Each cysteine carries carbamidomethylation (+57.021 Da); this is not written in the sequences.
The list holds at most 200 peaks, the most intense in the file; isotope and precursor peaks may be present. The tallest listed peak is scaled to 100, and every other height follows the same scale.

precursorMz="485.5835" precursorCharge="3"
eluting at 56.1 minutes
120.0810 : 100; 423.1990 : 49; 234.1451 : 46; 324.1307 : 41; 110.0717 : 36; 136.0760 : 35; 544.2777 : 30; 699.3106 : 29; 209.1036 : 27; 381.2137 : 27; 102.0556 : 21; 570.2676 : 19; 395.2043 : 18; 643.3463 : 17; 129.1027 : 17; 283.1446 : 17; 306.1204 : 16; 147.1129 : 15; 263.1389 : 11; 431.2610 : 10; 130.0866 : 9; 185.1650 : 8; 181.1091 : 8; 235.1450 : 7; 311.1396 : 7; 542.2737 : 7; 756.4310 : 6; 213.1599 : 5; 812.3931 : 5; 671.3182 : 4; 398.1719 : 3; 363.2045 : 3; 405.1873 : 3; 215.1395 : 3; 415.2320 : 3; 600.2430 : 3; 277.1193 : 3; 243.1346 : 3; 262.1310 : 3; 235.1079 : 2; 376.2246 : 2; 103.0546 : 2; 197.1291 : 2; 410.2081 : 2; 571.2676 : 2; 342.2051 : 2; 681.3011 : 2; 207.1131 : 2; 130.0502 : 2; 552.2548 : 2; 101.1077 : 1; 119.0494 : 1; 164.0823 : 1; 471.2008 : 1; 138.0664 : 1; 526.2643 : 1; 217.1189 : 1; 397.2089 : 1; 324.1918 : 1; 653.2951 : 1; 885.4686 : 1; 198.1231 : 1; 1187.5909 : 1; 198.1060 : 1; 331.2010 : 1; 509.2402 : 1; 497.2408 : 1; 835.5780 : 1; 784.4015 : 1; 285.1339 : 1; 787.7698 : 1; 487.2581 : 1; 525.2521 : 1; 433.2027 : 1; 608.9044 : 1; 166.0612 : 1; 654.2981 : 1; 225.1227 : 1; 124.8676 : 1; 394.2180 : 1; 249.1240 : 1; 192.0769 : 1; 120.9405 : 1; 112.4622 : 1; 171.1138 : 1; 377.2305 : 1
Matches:
- HADVFELVYFSK [0.99]
Molecular formula: C70H99N15O19
Residues whose order the peaks leave open: H1-A2
What each peak is: 147.1129 y1 | 234.1451 y2 | 381.2137 y3 | 544.2777 y4 | 643.3463 y5 | 756.4310 y6 | 885.4686 y7 | 209.1036 b2 | 324.1307 b3 | 423.1990 b4 | 570.2676 b5 | 699.3106 b6 | 812.3931 b7 | 129.1027 y1-H2O | 130.0866 y1-NH3 | 217.1189 y2-NH3 | 363.2045 y3-H2O | 526.2643 y4-H2O | 306.1204 b3-H2O | 405.1873 b4-H2O | 552.2548 b5-H2O | 681.3011 b6-H2O | 181.1091 a2 | 395.2043 a4 | 542.2737 a5 | 671.3182 a6 | 784.4015 a7 | 185.1650 int LV-CO | 207.1131 int FS-CO | 213.1599 int LV | 215.1395 int EL-CO | 225.1227 int EL-H2O | 235.1079 int FS | 235.1450 int VY-CO | 243.1346 int EL | 249.1240 int FE-CO | 263.1389 int VY | 277.1193 int FE | 283.1446 int YF-CO | 311.1396 int YF | 324.1918 int ELV-H2O | 342.2051 int ELV | 376.2246 int LVY | 398.1719 int YFS | 410.2081 int VYF | 497.2408 int VYFS | 101.1077 imm. K | 102.0556 imm. E | 110.0717 imm. H | 120.0810 imm. F | 136.0760 imm. Y | 377.2305 int LVY isotope | 571.2676 b5 isotope

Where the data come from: The sample: organism: Treponema pedis; material: cell pellet. Proteins were digested with trypsin. For these measurements the instrument was Q Exactive.